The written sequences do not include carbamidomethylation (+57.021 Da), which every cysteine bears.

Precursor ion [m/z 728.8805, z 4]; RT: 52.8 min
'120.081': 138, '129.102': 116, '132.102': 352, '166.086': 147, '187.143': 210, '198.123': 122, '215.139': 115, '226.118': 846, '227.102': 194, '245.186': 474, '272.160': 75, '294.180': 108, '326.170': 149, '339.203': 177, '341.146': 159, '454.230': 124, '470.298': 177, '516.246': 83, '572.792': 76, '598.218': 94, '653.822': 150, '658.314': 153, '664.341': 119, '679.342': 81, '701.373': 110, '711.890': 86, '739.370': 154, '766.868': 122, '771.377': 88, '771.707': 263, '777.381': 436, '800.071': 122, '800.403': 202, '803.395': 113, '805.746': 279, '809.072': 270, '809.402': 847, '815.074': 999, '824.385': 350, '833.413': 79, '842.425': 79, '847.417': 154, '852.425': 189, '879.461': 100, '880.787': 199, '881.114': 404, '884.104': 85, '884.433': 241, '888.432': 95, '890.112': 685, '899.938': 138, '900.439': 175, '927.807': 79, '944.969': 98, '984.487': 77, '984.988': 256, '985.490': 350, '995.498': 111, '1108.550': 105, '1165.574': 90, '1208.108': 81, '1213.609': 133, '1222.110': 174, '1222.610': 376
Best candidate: SARDLDELSRYPEDKITPENLPQIL (99%)
Mods: none | Precursor mass error: +0.1 ppm | Explained intensity: 44% | Bonds covered: 13 of 24 | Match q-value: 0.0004 | Observed mass: 2911.493 Da | Order not shown by the fragments: S1-D6, E7-L8, S9-Y11, P12-E13, P18-E19, P22-Q23
Fragment matches:
'120.081': 138 ?, '129.102': 116 ?, '132.102': 352 y1, '166.086': 147 ?, '187.143': 210 ?, '198.123': 122 ?, '215.139': 115 ?, '226.118': 846 ?, '227.102': 194 ?, '245.186': 474 y2, '272.160': 75 ?, '294.180': 108 ?, '326.170': 149 ?, '339.203': 177 int. LPQ, '341.146': 159 int. PEN, '454.230': 124 int. PENL, '470.298': 177 y4, '516.246': 83 ?, '572.792': 76 ?, '598.218': 94 ?, '653.822': 150 b11(2+), '658.314': 153 b6, '664.341': 119 ?, '679.342': 81 int. PENLPQ, '701.373': 110 ?, '711.890': 86 ?, '739.370': 154 b19(3+), '766.868': 122 b13(2+), '771.377': 88 ?, '771.707': 263 ?, '777.381': 436 b20(3+), '800.071': 122 ?, '800.403': 202 ?, '803.395': 113 ?, '805.746': 279 ?, '809.072': 270 ?, '809.402': 847 ?, '815.074': 999 b21(3+), '824.385': 350 b14(2+), '833.413': 79 ?, '842.425': 79 ?, '847.417': 154 ?, '852.425': 189 ?, '879.461': 100 ?, '880.787': 199 ?, '881.114': 404 ?, '884.104': 85 ?, '884.433': 241 ?, '888.432': 95 b15(2+), '890.112': 685 b23(3+), '899.938': 138 ?, '900.439': 175 b8, '927.807': 79 b24(3+), '944.969': 98 b16(2+), '984.487': 77 ?, '984.988': 256 ?, '985.490': 350 ?, '995.498': 111 b17(2+), '1108.550': 105 b19(2+), '1165.574': 90 b20(2+), '1208.108': 81 ?, '1213.609': 133 ?, '1222.110': 174 b21(2+), '1222.610': 376 b21(2+) iso1

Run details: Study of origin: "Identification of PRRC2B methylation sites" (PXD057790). The sample was obtained from Homo sapiens. Conditions of this sample: strain: HEK 293T; extract: chymotrypsin digest. The digestion used chymotrypsin. MS/MS on Q Exactive, fragmentation by HCD.